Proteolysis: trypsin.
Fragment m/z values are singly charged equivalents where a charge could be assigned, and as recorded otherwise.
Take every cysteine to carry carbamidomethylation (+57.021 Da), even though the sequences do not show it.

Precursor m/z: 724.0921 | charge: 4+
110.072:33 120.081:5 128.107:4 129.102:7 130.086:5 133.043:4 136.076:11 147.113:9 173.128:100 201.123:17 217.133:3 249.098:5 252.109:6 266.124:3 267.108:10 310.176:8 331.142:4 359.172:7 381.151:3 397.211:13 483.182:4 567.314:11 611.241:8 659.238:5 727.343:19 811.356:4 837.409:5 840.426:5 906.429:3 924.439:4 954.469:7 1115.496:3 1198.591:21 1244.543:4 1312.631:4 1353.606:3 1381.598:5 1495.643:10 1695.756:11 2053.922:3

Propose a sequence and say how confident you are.
SLTDEHQLLYDEHNPFNICGISYK
Probability: 0.99

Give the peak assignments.
* 173.13 = a2
* 110.07 = immonium H
* 1198.59 = y10
* 727.34 = y6
* 201.12 = b2
* 397.21 = y3
* 567.31 = y5
* 136.08 = immonium Y
* 1695.76 = b14
* 267.11 = int EH
* 147.11 = y1
* 310.18 = y2
* 954.47 = y8
* 129.10 = y1-18
* 359.17 = int NPF
* 252.11 = int HN
* 840.43 = y7
* 120.08 = immonium F
* 249.10 = int EH-18
* 130.09 = y1-17
* 133.04 = immonium C(cam)
* 924.44 = b8
* 483.18 = int TDEH
* 811.36 = b7
* 1312.63 = y11
* 331.14 = int ICG
* 906.43 = b8-18
* 266.12 = int HQ
* 381.15 = int EHN
* 2053.92 = b17

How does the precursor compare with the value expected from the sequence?
Compared with the calculated m/z (724.0920), the error amounts to +0.2 ppm.

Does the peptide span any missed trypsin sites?
The peptide contains none.